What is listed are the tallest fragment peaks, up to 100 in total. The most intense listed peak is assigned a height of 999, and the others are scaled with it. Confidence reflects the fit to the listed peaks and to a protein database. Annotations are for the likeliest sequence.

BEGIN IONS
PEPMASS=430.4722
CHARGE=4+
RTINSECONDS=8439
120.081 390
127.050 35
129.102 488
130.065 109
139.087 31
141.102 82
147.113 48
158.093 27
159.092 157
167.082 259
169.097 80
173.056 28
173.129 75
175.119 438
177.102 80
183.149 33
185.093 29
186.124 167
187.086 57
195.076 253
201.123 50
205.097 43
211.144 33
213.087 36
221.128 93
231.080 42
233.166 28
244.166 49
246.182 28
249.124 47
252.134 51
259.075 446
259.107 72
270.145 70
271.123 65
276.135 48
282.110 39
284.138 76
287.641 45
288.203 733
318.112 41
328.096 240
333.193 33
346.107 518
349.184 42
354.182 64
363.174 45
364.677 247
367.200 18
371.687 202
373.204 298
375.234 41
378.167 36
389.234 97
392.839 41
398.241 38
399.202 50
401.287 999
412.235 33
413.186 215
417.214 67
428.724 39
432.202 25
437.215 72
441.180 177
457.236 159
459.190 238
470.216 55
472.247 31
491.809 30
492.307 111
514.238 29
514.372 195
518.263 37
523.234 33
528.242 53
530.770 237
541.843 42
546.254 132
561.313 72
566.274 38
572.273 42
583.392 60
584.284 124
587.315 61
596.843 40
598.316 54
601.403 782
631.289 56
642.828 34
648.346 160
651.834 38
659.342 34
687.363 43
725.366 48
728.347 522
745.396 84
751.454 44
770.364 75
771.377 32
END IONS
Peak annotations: {"120.081": "F immonium", "141.102": "a2", "158.093": "y1-NH3", "169.097": "b2", "175.119": "y1", "252.134": "b3-H2O", "270.145": "b3", "287.641": "y4^2+", "333.193": "internal-FGK", "354.182": "y9^3+", "364.677": "y6^2+", "378.167": "internal-TFE", "399.202": "b4-H2O", "417.214": "b4", "428.724": "y7^2+", "437.215": "y3", "457.236": "y8^2+", "518.263": "a5", "528.242": "b5-H2O", "530.770": "y9^2+", "546.254": "b5", "587.315": "y10^2+", "631.289": "y5", "642.828": "y11-H2O^2+", "651.834": "y11^2+", "659.342": "b6", "725.366": "y12^2+", "728.347": "y6"}
Candidate: PATFELFGKPGHFDR, 0.99
Formula: C81H115N21O21 | Theoretical neutral mass: 1717.8576 Da | Precursor mass error: +1.2 ppm | Matched intensity: 26% | Peptide ends: one end was not made by the enzyme

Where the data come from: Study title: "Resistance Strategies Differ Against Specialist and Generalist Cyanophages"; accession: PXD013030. The sample: organism: Synechococcus; treatment: cyanophage infection. The peptides come from proteins digested with trypsin. Precursors were fragmented using HCD; instrument: Q Exactive.